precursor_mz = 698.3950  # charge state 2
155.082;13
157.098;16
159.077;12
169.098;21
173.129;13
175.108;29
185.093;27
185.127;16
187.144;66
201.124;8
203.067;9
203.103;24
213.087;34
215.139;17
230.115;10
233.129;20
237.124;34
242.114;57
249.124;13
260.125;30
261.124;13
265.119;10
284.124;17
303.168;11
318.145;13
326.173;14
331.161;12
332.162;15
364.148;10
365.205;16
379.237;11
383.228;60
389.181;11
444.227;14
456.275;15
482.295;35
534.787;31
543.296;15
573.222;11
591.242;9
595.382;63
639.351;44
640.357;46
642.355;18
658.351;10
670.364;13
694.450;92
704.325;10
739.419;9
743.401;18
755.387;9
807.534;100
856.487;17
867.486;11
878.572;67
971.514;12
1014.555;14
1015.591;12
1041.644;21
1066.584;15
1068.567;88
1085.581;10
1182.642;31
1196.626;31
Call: TLPAFQVPYPPR[+10.0083]
ID confidence: 0.90
Calculated monoisotopic mass: 1394.7586 Da | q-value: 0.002 | Protein: Endoplasmic reticulum protein SC65 (P3H4, Q92791) | Location: 122-133 | Species: Homo sapiens | Neutral mass: 1394.775 Da | Order not shown by the fragments: T1-L2, P3-A4, F5-Q6, P8-Y9
Peak assignments: 185.127 = y1, 379.237 = y3, 639.351 = y5, 215.139 = b2, 383.228 = b4, 658.351 = b6, 640.357 = b6-H2O, 739.419 = b7-H2O, 187.144 = a2

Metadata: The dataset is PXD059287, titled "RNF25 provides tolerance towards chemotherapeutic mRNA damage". Sample species: Homo sapiens. SILAC HAP1 lysates (RIPA, 500 mM NaCl, sonication) pooled 1:1:1, acetone precipitated, trypsin digested; diGly antibody or TiO2 enrichment, SCX fractionation, StageTips; nanoLC C18 55 cm, DDA top15 HCD on Orbitrap. The peptides come from proteins digested with trypsin. The peptide ions were fragmented by HCD; the mass spectrometer was Q Exactive Plus.